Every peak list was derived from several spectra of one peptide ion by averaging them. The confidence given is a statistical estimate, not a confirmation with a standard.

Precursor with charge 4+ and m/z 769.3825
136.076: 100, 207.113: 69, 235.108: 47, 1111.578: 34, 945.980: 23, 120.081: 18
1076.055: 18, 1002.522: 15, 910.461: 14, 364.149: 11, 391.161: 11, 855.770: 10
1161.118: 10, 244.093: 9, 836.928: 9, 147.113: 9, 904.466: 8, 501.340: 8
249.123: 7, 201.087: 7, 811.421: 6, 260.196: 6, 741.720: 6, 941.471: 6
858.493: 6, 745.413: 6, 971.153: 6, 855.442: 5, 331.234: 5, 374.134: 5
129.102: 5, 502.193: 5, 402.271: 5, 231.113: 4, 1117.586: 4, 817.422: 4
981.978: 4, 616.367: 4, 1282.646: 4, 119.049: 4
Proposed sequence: YAEFDQVAFLAFHRFDC[Carbamidomethyl]VLEDVAAIK
Estimated confidence: 99%
Mods: carbamidomethylation on C17
Elemental formula: C143H208N34O40S
Order not fixed by the main ion series: D5-Q6, H13-D16, C17-V18
Annotated peaks:
120.08  imm(F)
129.10  y1-18
136.08  imm(Y)
147.11  y1
201.09  internal AE
207.11  a2
235.11  b2
244.09  internal DQ
260.20  y2
331.23  y3
364.15  b3
391.16  internal FDQ
402.27  y4
501.34  y5
616.37  y6
745.41  y7
836.93  y14(2+)
855.44  y22(3+)
855.77  y22(3+) 13C
858.49  y8
904.47  y23(3+)
910.46  y15(2+)
945.98  y16(2+)
971.15  y25(3+)
1002.52  y17(2+)
1076.06  y18(2+)
1111.58  y19(2+)
1117.59  y10
1161.12  y20(2+)
1282.65  y22(2+)

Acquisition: The sample was taken from Escherichia coli. Fragmentation by HCD.